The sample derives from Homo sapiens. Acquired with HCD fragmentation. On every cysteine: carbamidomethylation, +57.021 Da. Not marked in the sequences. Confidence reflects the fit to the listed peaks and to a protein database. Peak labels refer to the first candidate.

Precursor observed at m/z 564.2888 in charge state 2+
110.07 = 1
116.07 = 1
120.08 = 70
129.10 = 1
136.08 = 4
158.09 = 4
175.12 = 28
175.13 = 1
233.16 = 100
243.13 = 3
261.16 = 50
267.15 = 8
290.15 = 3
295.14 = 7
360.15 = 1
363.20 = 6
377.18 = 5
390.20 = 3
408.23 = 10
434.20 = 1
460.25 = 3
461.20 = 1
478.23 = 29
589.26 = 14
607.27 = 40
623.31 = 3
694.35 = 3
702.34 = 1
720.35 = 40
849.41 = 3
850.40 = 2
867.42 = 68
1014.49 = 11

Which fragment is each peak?
175.12 [y1+ +R], 290.15 [y2+ +D], 377.18 [y3+ +S], 478.23 [y4+ +T], 607.27 [y5+ +E], 720.35 [y6+ +L], 867.42 [y7+ +F], 1014.49 [y8+ +F], 261.16 [b2+ +IF], 408.23 [b3+ +F], 158.09 [y1-NH3+], 360.15 [y3-NH3+], 461.20 [y4-NH3+], 589.26 [y5-H2O+], 702.34 [y6-H2O+], 849.41 [y7-H2O+], 850.40 [y7-NH3+], 233.16 [a2+], 243.13 [internal LE], 267.15 [internal FF-CO], 295.14 [internal FF], 390.20 [internal FLE], 120.08 [immonium F]

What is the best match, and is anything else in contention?
IFFLETSDR, very high

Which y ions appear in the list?
y1, y2, y3, y4, y5, y6, y7 and y8.

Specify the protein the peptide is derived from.
Lactosylceramide 4-alpha-galactosyltransferase (A4GALT, Q9NPC4), residues 79 to 87.

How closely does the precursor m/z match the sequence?
The theoretical m/z is 564.2902, which gives an error of -2.5 ppm.

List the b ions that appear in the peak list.
b2 and b3.